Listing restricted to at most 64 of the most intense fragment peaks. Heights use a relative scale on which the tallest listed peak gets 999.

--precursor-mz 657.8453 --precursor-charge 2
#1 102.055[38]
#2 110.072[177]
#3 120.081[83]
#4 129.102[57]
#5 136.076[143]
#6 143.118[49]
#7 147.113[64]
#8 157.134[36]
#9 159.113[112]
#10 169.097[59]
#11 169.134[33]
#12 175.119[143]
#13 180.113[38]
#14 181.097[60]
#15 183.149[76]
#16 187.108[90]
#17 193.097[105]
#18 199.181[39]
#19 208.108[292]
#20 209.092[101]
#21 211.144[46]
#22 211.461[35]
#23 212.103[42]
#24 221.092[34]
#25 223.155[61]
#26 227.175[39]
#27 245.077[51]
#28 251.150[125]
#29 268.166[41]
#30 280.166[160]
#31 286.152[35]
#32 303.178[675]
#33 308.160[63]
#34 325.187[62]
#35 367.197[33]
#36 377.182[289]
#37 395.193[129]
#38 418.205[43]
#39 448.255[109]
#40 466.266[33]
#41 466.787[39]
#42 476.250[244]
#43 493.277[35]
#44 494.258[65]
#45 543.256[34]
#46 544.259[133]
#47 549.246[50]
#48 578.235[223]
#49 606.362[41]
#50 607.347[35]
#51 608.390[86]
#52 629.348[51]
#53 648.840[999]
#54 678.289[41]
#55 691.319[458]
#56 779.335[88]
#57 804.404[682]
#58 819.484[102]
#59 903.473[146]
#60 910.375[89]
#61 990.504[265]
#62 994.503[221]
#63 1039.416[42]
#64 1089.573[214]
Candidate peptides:
* QPVSVILC(cam)DQR (confidence 0.99)
Modified residues: carbamidomethylation on C8
Precursor mass error: -0.1 ppm
Explained intensity: 64%
Bonds covered: 9 of 10
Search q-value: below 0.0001
Protein: Hydrogenase transcriptional regulatory protein HoxA (hoxA, P29267)
Location: 47-57
Taxon: Cupriavidus necator
Neutral mass: 1313.676 Da
Order not fixed by the main ion series: Q1-P2
What each peak is: y1 = 175.119 | y2 = 303.178 | y3 = 418.205 | y4 = 578.235 | y5 = 691.319 | y6 = 804.404 | y7 = 903.473 | y8 = 990.504 | y9 = 1089.573 | b3 = 325.187 | y2-NH3 = 286.152 | b2-H2O = 208.108 | b2-NH3 = 209.092 | b3-NH3 = 308.160 | b4-NH3 = 395.193 | b5-H2O = 493.277 | b5-NH3 = 494.258 | b6-H2O = 606.362 | b6-NH3 = 607.347 | b9-H2O = 994.503 | p-H2O(2+) = 648.840 | internal VS-CO = 159.113 | internal VS-H2O = 169.097 | internal VS = 187.108 | internal IL-CO = 199.181 | internal IL = 227.175

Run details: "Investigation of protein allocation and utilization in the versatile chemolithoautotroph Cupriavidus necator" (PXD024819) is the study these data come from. Taxon: Cupriavidus necator H16. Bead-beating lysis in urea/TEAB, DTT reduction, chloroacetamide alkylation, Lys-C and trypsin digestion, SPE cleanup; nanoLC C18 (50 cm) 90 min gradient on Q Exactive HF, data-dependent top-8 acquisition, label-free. Conditions of this sample: strain: H16 (DSM 428); genome: GCA_000009285.2; material: whole cells; setting: chemostat steady state; medium: minimal medium, ammonium limitation (fructose carbon source); dilution rate: 0.25 per hour. Proteolytic enzyme: trypsin. Spectra from Q Exactive HF, fragmentation method HCD.